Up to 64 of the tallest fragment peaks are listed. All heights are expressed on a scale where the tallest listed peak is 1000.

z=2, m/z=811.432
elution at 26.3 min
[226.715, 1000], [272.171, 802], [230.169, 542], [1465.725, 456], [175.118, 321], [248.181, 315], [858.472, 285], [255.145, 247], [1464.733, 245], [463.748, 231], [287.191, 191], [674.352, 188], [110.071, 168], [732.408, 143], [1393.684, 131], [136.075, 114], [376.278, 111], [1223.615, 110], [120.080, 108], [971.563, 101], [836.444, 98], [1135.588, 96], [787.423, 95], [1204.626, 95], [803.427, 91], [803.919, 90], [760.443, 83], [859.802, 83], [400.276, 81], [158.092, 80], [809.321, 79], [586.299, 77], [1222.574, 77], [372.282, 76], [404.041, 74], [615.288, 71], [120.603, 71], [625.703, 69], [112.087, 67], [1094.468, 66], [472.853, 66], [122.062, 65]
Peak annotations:
175.12,y1 +R
272.17,y2 +P
1222.57,y10
287.19,b1 +[+229.1629]-G
400.28,b2 +I
674.35,b4 +C[+57.0215]N
787.42,b5 +I
858.47,b6 +A
971.56,b7 +L
158.09,y1-NH3
255.15,y2-NH3
1204.63,b9-NH3
372.28,a2
112.09,immonium R-NH3
136.08,immonium Y
230.17,cleaved tag
Peptide call: [+229.1629]-GIC[+57.0215]NIALYSEPR (99%)
Modifications: a TMT 6/10/11-plex tag on the N-terminus and carbamidomethylation on C3 | Molecular formula: C68[13C]4H117N18[15N]O21S | Monoisotopic mass: 1620.8497 Da | Backbone bonds with an ion: 8 of 11 | Residues whose order the peaks leave open: C3-N4, Y8-E10

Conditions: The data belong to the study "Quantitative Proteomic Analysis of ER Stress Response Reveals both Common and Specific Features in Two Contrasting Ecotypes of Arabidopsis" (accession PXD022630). Material from Arabidopsis thaliana was analysed. The sample: material: whole seedlings. Digestion was done with trypsin. Spectra were recorded on Q Exactive using HCD fragmentation.